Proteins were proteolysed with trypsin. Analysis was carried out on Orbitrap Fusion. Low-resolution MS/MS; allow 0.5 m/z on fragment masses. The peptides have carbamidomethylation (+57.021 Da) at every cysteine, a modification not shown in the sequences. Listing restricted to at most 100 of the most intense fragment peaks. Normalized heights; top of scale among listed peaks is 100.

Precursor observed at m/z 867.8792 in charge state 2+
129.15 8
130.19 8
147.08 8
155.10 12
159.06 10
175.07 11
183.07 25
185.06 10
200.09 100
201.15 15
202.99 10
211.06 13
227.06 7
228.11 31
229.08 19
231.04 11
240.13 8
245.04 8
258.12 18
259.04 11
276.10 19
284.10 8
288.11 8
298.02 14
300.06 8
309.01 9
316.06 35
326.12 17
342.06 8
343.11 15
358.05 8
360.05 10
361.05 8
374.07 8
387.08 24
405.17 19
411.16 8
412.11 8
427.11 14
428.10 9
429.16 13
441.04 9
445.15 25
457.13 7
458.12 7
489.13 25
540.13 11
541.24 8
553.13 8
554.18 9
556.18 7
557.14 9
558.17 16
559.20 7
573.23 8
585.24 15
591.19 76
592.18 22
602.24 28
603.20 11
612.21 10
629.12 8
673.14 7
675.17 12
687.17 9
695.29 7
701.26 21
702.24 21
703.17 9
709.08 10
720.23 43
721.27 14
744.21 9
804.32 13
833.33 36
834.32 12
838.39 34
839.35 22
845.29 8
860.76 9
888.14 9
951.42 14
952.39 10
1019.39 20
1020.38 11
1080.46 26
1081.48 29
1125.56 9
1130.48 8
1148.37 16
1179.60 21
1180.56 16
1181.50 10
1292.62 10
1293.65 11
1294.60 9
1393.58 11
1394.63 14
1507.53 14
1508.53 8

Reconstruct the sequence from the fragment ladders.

A neutral mass of 1733.744 Da follows from the precursor at m/z 867.8792 with charge 2+.

Reading the y ions from the C-terminus, with water plus a proton (19.018) as the start:
y1 147.08: +128.06 = K/Q
y2 276.10: +129.02 = E
y3 405.17: +129.07 = E
y4 591.19: +186.02 = W
y5 720.23: +129.04 = E
y6 833.33: +113.10 = L/I
y7 1019.39: +186.06 = W
y8 1148.37: +128.98 = E
y 1507.53: +359.16 = a stretch that the mass alone does not identify
Remaining mass between the last y ion and MH+: 227.22 = possibly A + R, or K/Q + V, or L/I + N

Take a proton (1.007) as the start and read the b series from the N-terminus:
b2 228.11: +227.10 = possibly A + R, or K/Q + V, or L/I + N
b3 343.11: +115.00 = D
b4 458.12: +115.01 = D

Between the cleavages of b 458.12 and y 1148.37, by the precursor mass: 129.27 = E

Putting the steps together: {227.10}DDEEWLEWEE(K/Q). This is not a full sequence. Each L may be isoleucine.

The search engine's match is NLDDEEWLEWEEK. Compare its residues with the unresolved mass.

227.10 = NL (calculated 227.127)
The whole peptide comes to 1733.742 Da, against 1733.744 measured.

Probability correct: 99%
Marked peaks:
- a2, 200.09
- y4, 591.19
- y5, 720.23
- y6, 833.33
- b2, 228.11
- y3-H2O, 387.08
- y4 13C, 592.18
- y5-H2O, 702.24
- y7, 1019.39
- y3, 405.17
- y2, 276.10
- y2-H2O, 258.12
- b3-NH3, 326.12
- y8, 1148.37
- b3, 343.11
- y5 13C, 721.27
- y11, 1507.53
- b2-NH3, 211.06
- y6 13C, 834.32
- y7 13C, 1020.38
- immonium W, 159.06
- y5-H2O 13C, 703.17
- b4-NH3, 441.04
- y8-H2O, 1130.48
- y1, 147.08
- y4-H2O, 573.23
- y1-H2O, 129.15
- y11 13C, 1508.53
- b4, 458.12